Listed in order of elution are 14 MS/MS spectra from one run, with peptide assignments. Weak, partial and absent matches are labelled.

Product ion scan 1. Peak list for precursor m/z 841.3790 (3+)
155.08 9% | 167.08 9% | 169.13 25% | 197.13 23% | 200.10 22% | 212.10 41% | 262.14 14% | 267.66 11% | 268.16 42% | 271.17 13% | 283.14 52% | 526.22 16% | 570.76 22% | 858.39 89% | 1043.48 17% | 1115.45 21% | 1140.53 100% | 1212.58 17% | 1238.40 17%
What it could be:
* GAAVADDEEEGAPVAPNAPNAAGDAKD (prob. 0.60)
Fragment ions:
- 1140.53: y(12)
- 858.39: y(9)
- 283.14: internal APN
- 268.16: internal APV
- 212.10: internal PN
- 169.13: internal PV-CO
- 197.13: internal PV
- 200.10: b(3)
- 570.76: y(12)++
- 1115.45: b(12)
- 1043.48: y(11)
- 526.22: internal PNAAGD
- 262.14: y(2)

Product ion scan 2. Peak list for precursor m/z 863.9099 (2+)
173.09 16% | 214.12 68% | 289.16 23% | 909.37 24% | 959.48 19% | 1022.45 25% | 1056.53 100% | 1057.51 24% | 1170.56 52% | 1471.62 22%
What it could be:
* VNVDENPNSPAQMGVR (prob. 0.90)
Chemical formula: C70H115N23O26S
Error: -3.0 ppm
Intensity explained: 64%
Bonds covered: 4 of 15
Fragment ions:
- 1056.53: y(10)
- 214.12: b(2)
- 1170.56: y(11)
- 959.48: y(9)

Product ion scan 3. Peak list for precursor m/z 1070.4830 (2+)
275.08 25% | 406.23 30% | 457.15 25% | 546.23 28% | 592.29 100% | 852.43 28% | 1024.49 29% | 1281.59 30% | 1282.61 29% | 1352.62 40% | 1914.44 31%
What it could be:
* VTC[+57.0215]NAQNAEQGDFIADTSAK (prob. 0.90)
Chemical formula: C87H138N26O35S
Error: -1.1 ppm
Intensity explained: 78%
Bonds covered: 7 of 19
Fragment ions:
- 592.29: y(6)
- 1352.62: y(13)
- 1281.59: y(12)
- 406.23: y(4)
- 1024.49: y(10)
- 546.23: b(5)
- 852.43: y(8)
- 275.08: internal C[+57.0215]N

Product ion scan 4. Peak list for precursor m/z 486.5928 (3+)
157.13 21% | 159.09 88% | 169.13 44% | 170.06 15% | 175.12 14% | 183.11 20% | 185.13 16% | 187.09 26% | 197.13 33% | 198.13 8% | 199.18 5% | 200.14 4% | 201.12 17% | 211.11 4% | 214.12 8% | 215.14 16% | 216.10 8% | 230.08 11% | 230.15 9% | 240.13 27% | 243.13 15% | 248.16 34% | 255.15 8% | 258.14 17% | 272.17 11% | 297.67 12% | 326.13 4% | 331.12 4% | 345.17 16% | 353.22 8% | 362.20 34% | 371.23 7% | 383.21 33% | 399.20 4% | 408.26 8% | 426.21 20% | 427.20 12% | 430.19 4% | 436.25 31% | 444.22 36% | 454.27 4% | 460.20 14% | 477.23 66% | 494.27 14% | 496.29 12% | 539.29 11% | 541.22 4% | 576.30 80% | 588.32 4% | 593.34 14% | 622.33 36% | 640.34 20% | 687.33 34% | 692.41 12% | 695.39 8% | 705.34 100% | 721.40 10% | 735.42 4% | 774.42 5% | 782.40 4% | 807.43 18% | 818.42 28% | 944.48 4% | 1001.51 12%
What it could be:
* EKPVWLEVDNTK (prob. 0.99)
Chemical formula: C66H104N16O21
Error: +0.3 ppm
Intensity explained: 67%
Bonds covered: 8 of 11
Fragment ions:
- 705.34: y(6)
- 159.09: Imm-W
- 576.30: y(5)
- 477.23: y(4)
- 169.13: internal PV-CO
- 622.33: b(5)-H2O
- 362.20: y(3)
- 687.33: y(6)-H2O
- 248.16: y(2)
- 383.21: internal PVW
- 197.13: internal PV
- 436.25: b(4)-H2O
- 818.42: y(7)
- 240.13: b(2)-H2O
- 640.34: b(5)
- 258.14: b(2)
- 215.14: internal LE-CO
- 345.17: y(3)-NH3
- 243.13: internal LE
- 460.20: y(4)-NH3
- 496.29: internal PVWL
- 230.08: internal DN
- 230.15: a(2)
- 216.10: internal NT
- 735.42: b(6)-H2O
- 430.19: internal VDNT
- 331.12: internal DNT
- 454.27: b(4)

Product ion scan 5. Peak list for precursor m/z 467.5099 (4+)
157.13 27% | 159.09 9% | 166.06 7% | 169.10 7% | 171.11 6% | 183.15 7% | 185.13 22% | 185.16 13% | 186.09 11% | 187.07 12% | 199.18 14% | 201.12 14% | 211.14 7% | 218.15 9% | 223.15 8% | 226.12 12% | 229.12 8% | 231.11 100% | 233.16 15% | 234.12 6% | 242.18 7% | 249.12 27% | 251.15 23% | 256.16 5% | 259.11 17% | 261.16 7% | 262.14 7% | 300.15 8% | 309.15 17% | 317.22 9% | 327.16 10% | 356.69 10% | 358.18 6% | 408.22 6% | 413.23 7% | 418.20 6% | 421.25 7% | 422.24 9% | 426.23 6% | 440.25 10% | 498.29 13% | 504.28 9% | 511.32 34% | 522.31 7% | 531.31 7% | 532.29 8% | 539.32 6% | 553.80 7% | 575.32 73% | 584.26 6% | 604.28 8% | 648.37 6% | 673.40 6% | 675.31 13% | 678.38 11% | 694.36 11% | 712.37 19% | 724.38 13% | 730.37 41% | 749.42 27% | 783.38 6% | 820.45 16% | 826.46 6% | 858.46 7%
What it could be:
* LPAGTVEDLLKPENKDK (prob. 0.90)
Chemical formula: C82H139N21O28
Error: +0.3 ppm
Intensity explained: 15%
Bonds covered: 7 of 16
Fragment ions:
- 730.37: y(6)
- 511.32: a(6)
- 440.25: b(5)
- 422.24: b(5)-H2O
- 858.46: y(7)
- 183.15: a(2)
- 211.14: b(2)
- 262.14: y(2)
- 539.32: b(6)
- 783.38: b(8)

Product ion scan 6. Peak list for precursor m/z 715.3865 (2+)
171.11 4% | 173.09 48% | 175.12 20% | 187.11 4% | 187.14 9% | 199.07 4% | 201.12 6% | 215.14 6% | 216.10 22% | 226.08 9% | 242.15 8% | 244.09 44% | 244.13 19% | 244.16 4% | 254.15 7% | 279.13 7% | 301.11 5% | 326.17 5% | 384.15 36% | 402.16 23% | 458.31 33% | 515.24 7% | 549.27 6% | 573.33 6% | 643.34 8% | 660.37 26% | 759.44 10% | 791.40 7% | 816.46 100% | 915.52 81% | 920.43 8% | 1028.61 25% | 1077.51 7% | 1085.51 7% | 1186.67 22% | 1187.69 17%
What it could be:
* NEGTIVGVSDGIIR (prob. 0.99)
Chemical formula: C60H104N18O22
Error: +0.8 ppm
Intensity explained: 78%
Bonds covered: 10 of 13
Fragment ions:
- 816.46: y(8)
- 915.52: y(9)
- 244.09: b(2)
- 384.15: b(4)-H2O
- 458.31: y(4)
- 660.37: y(6)
- 1028.61: y(10)
- 402.16: b(4)
- 216.10: a(2)
- 1186.67: y(12)
- 175.12: y(1)
- 244.13: internal GVS
- 759.44: y(7)
- 187.14: internal TI-CO
- 226.08: b(2)-H2O
- 643.34: y(6)-NH3
- 515.24: b(5)
- 573.33: y(5)
- 215.14: internal TI
- 301.11: b(3)
- 187.11: internal VS
- 171.11: internal GI

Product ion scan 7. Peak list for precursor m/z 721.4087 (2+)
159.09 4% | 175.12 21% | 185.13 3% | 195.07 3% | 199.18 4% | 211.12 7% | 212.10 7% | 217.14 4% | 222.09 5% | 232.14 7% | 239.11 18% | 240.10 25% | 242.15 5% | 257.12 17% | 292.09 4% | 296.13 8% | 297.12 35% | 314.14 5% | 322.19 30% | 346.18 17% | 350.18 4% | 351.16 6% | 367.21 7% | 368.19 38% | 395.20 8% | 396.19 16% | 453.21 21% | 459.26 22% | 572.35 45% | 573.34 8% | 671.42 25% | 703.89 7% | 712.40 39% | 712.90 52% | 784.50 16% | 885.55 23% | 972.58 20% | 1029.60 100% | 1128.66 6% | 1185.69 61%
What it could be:
* QQGVGSTLVLLNGR (prob. 0.99)
Chemical formula: C61H108N20O20
Error: -1.4 ppm
Intensity explained: 81%
Bonds covered: 12 of 13
Fragment ions:
- 1029.60: y(10)
- 1185.69: y(12)
- 712.90: prec-H2O++ 13C
- 572.35: y(5)
- 712.40: prec-H2O++
- 297.12: b(3)-NH3
- 240.10: b(2)-NH3
- 671.42: y(6)
- 885.55: y(8)
- 459.26: y(4)
- 453.21: b(5)-NH3
- 175.12: y(1)
- 972.58: y(9)
- 239.11: b(2)-H2O
- 346.18: y(3)
- 257.12: b(2)
- 784.50: y(7)
- 396.19: b(4)-NH3
- 296.13: b(3)-H2O
- 395.20: b(4)-H2O
- 232.14: y(2)
- 1128.66: y(11)
- 314.14: b(3)

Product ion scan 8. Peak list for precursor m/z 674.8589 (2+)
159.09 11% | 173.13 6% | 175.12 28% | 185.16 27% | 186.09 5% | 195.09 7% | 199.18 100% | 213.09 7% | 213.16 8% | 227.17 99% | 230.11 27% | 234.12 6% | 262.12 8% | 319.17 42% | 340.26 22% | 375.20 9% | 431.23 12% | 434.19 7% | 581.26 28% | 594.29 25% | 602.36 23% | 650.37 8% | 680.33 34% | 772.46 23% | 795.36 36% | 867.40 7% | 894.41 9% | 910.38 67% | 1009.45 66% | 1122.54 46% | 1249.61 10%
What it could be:
* LLIVDDVFDSGR (prob. 0.99)
Chemical formula: C60H97N15O20
Error: -0.1 ppm
Intensity explained: 75%
Bonds covered: 9 of 11
Fragment ions:
- 199.18: a(2)
- 227.17: b(2)
- 910.38: y(8)
- 1009.45: y(9)
- 1122.54: y(10)
- 319.17: y(3)
- 795.36: y(7)
- 680.33: y(6)
- 175.12: y(1)
- 581.26: y(5)
- 185.16: internal IV-CO
- 340.26: b(3)
- 213.16: internal IV
- 434.19: y(4)

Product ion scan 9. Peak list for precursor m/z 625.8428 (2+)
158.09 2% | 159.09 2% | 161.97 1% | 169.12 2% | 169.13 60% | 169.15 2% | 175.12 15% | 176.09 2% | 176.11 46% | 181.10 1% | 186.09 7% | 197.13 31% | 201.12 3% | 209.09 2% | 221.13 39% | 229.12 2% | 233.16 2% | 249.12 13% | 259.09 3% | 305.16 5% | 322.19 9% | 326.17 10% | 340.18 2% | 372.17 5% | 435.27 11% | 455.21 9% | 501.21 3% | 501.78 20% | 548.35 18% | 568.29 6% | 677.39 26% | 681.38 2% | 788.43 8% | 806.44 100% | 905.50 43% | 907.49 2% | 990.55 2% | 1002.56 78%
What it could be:
* FTPVEELLFR (prob. 0.99)
Chemical formula: C60H91N13O16
Error: +0.3 ppm
Intensity explained: 87%
Bonds covered: 8 of 9
Fragment ions:
- 806.44: y(6)
- 1002.56: y(8)
- 169.13: internal PV-CO
- 905.50: y(7)
- 221.13: a(2)
- 197.13: internal PV
- 677.39: y(5)
- 501.78: y(8)++
- 548.35: y(4)
- 175.12: y(1)
- 249.12: b(2)
- 435.27: y(3)
- 326.17: internal PVE
- 322.19: y(2)
- 455.21: internal PVEE
- 788.43: y(6)-H2O
- 568.29: internal PVEEL
- 372.17: internal EEL
- 305.16: y(2)-NH3
- 259.09: internal EE
- 201.12: internal VE-CO
- 229.12: internal VE
- 681.38: internal PVEELL
- 158.09: y(1)-NH3

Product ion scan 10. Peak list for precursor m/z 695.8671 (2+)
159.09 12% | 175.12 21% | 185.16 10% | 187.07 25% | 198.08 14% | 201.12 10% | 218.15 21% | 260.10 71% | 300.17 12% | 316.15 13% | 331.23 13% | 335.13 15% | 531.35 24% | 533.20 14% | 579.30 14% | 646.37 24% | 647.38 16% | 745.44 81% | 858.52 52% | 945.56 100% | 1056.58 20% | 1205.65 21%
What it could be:
* ADMQSIVDSLIAK (prob. 0.99)
Chemical formula: C59H103N15O21S
Error: +1.6 ppm
Intensity explained: 78%
Bonds covered: 8 of 12
Fragment ions:
- 945.56: y(9)
- 745.44: y(7)
- 260.10: internal MQ
- 858.52: y(8)
- 187.07: b(2)
- 531.35: y(5)
- 646.37: y(6)
- 218.15: y(2)
- 1056.58: y(10)-NH3
- 533.20: b(5)
- 331.23: y(3)
- 316.15: internal DSL
- 201.12: y(2)-NH3

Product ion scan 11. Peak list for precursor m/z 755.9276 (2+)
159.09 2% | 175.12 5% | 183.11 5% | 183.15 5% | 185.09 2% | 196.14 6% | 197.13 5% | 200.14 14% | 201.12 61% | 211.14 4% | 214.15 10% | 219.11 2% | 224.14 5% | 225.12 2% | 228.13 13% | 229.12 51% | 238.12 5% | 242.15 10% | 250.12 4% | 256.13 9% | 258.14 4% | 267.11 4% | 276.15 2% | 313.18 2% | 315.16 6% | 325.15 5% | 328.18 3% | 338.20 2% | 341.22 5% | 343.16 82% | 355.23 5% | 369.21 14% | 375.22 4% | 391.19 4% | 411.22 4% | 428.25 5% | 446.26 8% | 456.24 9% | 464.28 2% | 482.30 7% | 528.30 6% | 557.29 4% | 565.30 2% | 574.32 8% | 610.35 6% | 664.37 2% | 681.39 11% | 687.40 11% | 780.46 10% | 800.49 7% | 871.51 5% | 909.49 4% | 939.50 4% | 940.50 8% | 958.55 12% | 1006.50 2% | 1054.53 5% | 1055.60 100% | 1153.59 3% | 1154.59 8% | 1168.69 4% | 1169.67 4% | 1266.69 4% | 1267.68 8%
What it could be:
* DLNLPSALLQAVEK (prob. 0.99)
Chemical formula: C67H115N17O22
Error: +0.3 ppm
Intensity explained: 79%
Bonds covered: 11 of 13
Fragment ions:
- 1055.60: y(10)
- 343.16: b(3)
- 201.12: a(2)
- 229.12: b(2)
- 369.21: internal LPSA
- 200.14: internal LN-CO
- 228.13: internal LN
- 958.55: y(9)
- 687.40: y(6)
- 242.15: internal LQ
- 214.15: internal LQ-CO
- 456.24: b(4)
- 256.13: internal PSA
- 446.26: y(4)
- 574.32: y(5)
- 482.30: internal PSALL
- 800.49: y(7)
- 610.35: internal PSALLQ
- 528.30: y(10)++
- 315.16: a(3)
- 238.12: internal PSA-H2O
- 341.22: internal LNL
- 355.23: internal LLQ
- 428.25: y(4)-H2O
- 183.15: internal LP-CO
- 871.51: y(8)
- 325.15: b(3)-H2O
- 258.14: y(2)-H2O
- 1168.69: y(11)
- 211.14: internal LP
- 375.22: y(3)
- 557.29: y(5)-NH3
- 185.09: internal PS
- 276.15: y(2)
- 313.18: internal LQA

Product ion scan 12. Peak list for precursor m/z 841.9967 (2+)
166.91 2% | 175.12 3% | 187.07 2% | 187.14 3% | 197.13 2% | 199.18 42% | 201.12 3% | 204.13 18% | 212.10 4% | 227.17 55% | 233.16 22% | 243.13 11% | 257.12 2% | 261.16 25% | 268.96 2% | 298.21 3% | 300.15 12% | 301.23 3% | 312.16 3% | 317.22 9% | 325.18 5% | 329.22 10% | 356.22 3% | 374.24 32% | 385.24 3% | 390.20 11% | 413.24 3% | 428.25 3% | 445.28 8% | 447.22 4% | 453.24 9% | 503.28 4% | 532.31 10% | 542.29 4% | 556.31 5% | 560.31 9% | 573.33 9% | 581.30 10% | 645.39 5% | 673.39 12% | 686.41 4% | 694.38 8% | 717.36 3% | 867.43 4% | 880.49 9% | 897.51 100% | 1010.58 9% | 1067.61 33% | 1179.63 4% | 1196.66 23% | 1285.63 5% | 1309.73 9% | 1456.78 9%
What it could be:
* ILFLEGLPNLQQLGK (prob. 0.99)
Chemical formula: C79H131N19O21
Error: +1.3 ppm
Intensity explained: 85%
Bonds covered: 10 of 14
Fragment ions:
- 897.51: y(8)
- 227.17: b(2)
- 199.18: a(2)
- 1067.61: y(10)
- 374.24: b(3)
- 261.16: internal LF
- 1196.66: y(11)
- 233.16: internal LF-CO
- 204.13: y(2)
- 300.15: internal LEG
- 673.39: b(6)
- 243.13: internal LE
- 390.20: internal FLE
- 581.30: internal PNLQQ
- 880.49: y(8)-NH3
- 317.22: y(3)
- 1309.73: y(12)
- 453.24: internal PNLQ
- 1010.58: y(9)
- 573.33: y(5)
- 694.38: internal PNLQQL
- 325.18: internal LPN
- 645.39: a(6)
- 556.31: y(5)-NH3
- 503.28: internal LFLE
- 212.10: internal PN
- 1179.63: y(11)-NH3
- 447.22: internal FLEG
- 686.41: y(6)
- 428.25: y(4)-NH3
- 413.24: internal LEGL
- 187.07: internal EG
- 257.12: internal QQ

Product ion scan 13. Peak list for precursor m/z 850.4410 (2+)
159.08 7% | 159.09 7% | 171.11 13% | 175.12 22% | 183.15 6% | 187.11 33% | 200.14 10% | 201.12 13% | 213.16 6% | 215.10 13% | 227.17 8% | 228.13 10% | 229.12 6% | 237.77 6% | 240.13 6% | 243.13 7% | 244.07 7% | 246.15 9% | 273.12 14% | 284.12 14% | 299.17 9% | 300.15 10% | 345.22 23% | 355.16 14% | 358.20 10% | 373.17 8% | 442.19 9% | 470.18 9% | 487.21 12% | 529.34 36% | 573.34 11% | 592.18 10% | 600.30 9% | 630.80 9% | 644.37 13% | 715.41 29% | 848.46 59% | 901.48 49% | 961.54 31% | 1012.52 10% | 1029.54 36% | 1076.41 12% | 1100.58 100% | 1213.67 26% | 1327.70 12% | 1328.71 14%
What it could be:
* DVSANIAQWADAIVAR (prob. 0.99)
Chemical formula: C74H118N22O24
Error: -0.9 ppm
Intensity explained: 71%
Bonds covered: 12 of 15
Fragment ions:
- 1100.58: y(10)
- 901.48: y(8)
- 1029.54: y(9)
- 529.34: y(5)
- 187.11: a(2)
- 715.41: y(7)
- 1213.67: y(11)
- 345.22: y(3)
- 175.12: y(1)
- 284.12: b(3)-H2O
- 355.16: b(4)-H2O
- 273.12: internal SAN
- 215.10: b(2)
- 171.11: internal VA
- 644.37: y(6)
- 487.21: b(5)
- 1327.70: y(12)
- 300.15: internal DAI
- 200.14: internal NI-CO
- 228.13: internal NI
- 1012.52: y(9)-NH3
- 600.30: b(6)
- 299.17: internal ANI
- 470.18: b(5)-NH3
- 246.15: y(2)
- 373.17: b(4)
- 159.08: internal SA
- 159.09: Imm-W
- 213.16: internal IV

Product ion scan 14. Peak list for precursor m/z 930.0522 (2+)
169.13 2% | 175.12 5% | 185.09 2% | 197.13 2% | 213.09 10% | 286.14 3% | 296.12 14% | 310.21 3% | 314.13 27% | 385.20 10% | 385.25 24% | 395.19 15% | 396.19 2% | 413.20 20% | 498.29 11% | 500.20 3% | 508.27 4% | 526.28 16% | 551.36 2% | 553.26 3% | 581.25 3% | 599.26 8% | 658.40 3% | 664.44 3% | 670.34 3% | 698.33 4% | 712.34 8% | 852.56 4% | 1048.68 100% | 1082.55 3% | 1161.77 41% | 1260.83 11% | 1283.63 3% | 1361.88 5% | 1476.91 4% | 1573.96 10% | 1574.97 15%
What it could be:
* ADVPDTVLPVLQIIPLR (prob. 0.99)
Chemical formula: C86H147N21O24
Error: -1.6 ppm
Intensity explained: 84%
Bonds covered: 9 of 16
Fragment ions:
- 1048.68: y(9)
- 1161.77: y(10)
- 314.13: internal PDT
- 385.25: y(3)
- 413.20: internal VPDT
- 526.28: internal PDTVL
- 1574.97: y(14) 13C
- 296.12: internal PDT-H2O
- 1260.83: y(11)
- 213.09: internal PD
- 1573.96: y(14)
- 599.26: b(6)
- 175.12: y(1)
- 1361.88: y(12)
- 1476.91: y(13)
- 852.56: y(7)
- 698.33: b(7)
- 286.14: b(3)
- 670.34: a(7)
- 664.44: internal PVLQII
- 581.25: b(6)-H2O
- 310.21: internal VLP
- 551.36: internal PVLQI
- 197.13: internal VP
- 169.13: internal VP-CO
- 185.09: internal PD-CO

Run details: The peptides come from proteins digested with trypsin. Acquired on Q Exactive.